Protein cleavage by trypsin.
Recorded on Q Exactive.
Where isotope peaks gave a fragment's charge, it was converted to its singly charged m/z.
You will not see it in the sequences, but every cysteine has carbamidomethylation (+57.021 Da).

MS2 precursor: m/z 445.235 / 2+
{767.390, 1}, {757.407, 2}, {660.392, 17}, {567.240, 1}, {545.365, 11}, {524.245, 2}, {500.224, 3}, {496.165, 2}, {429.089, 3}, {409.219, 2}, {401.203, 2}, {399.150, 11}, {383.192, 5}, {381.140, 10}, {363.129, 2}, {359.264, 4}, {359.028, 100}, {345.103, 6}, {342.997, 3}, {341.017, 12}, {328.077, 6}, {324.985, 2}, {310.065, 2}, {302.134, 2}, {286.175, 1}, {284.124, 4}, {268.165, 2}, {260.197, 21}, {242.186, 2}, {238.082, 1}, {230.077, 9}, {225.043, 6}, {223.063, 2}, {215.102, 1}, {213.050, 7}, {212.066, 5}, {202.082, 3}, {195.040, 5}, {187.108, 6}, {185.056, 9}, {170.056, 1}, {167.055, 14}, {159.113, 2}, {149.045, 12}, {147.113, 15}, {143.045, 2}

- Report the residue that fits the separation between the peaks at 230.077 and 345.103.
  Gap 115.026: aspartate (D), residue mass 115.027.

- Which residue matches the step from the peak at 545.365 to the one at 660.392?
  The spacing comes out at 115.027. That corresponds to aspartate (D), residue mass 115.027.

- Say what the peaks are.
  y1 +K = 147.113 | y2 +L = 260.197 | y3 +V = 359.264 | y5 +VS = 545.365 | y6 +D = 660.392 | b2 +DN = 230.077 | b3 +D = 345.103 | y2-H2O = 242.186 | y7-NH3 = 757.407 | b2-H2O = 212.066 | b2-NH3 = 213.050 | b3-NH3 = 328.077 | a2 = 202.082 | internal VSV-H2O = 268.165 | internal DVS-H2O = 284.124 | internal VSV = 286.175 | internal DVS = 302.134 | internal DVSV = 401.203

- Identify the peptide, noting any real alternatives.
  DNDVSVLK (99%)

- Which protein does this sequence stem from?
  Acetyl-CoA carboxylase (pod-2, H2L0M0), residues 794 to 801.

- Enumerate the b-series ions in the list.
  b2 and b3.

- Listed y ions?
  y1, y2, y3, y5 and y6.